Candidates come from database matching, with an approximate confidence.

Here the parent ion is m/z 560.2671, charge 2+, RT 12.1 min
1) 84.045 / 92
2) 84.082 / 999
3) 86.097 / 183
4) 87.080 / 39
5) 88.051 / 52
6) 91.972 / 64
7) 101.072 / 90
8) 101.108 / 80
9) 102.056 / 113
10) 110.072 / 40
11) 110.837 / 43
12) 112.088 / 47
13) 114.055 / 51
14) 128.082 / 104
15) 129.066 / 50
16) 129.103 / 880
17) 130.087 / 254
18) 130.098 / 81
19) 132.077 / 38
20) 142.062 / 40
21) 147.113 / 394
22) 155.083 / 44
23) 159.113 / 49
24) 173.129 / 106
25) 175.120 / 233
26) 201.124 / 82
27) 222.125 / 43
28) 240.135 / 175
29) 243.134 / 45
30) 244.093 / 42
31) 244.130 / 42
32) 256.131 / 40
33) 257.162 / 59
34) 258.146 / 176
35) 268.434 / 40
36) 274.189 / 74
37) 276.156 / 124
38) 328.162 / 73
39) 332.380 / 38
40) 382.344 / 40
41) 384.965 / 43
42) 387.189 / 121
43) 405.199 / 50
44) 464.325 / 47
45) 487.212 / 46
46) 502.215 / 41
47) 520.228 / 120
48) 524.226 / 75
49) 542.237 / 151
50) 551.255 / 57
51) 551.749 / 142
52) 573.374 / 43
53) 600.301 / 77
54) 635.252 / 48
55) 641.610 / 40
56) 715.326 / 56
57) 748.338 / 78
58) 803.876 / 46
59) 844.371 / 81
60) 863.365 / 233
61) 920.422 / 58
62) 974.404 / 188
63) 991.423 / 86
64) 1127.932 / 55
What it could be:
* KQDLDDEEK: near certain
Calculated monoisotopic mass: 1118.5091 Da
Explained intensity: 70%
Bond coverage: 8 of 8
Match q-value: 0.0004
Protein's organism: Homo sapiens
Measured neutral mass: 1118.520 Da
Fragment annotation: immonium E-18 (84.05); immonium K-17 (84.08); immonium L/I (86.10); immonium Q (101.07); a_1 (101.11); immonium E (102.06); y_1-18 (129.10); y_1-17 (130.09); y_1 (147.11); b_2-17 (240.14); b_2 (257.16); y_2-18 (258.15); y_2 (276.16); y_3-18 (387.19); y_3 (405.20); b_8^2 (487.21); y_4-18 (502.22); y_4 (520.23); precursor-18^2 (551.26); precursor-17^2 (551.75); b_5 (600.30); y_5 (635.25); b_6 (715.33); y_6 (748.34); b_7 (844.37); y_7 (863.37); y_8-17 (974.40); y_8 (991.42)

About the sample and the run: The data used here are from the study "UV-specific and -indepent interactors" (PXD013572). The origin of the sample is Homo sapiens. Sample details: strain: U2OS Flp-In/T-REx; material: cells, chromatin-enriched fraction; treatment: UV-C irradiation; dose: 20 J/m2; time: 1 h after UV; medium: DMEM with 10% fetal bovine serum. Cleavage enzyme: trypsin. The peptide ions were fragmented by HCD; the mass spectrometer was Q Exactive.